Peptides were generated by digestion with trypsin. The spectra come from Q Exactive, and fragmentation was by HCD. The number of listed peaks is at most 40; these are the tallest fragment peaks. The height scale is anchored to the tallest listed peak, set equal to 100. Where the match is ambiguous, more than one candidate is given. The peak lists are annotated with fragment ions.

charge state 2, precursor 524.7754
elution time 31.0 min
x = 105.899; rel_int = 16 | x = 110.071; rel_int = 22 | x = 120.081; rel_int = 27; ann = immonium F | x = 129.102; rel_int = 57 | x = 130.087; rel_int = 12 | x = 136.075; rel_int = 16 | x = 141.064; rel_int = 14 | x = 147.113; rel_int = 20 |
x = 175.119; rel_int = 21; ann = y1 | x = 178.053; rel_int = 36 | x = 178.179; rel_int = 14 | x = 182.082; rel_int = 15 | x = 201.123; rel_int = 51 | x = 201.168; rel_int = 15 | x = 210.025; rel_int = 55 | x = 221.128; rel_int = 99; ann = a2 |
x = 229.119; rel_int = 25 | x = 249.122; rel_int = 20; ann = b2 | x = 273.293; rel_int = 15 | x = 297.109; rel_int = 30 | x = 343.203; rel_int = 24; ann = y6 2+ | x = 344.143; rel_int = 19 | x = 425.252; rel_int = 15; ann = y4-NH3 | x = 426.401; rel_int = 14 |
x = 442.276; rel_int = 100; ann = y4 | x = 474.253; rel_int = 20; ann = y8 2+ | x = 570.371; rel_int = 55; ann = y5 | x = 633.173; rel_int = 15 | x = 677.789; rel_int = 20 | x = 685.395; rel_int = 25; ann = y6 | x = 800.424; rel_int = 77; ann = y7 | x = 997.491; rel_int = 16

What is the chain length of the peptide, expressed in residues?
It contains 9 residues.

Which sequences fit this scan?
TFDDKPGLR
Estimated confidence: 99%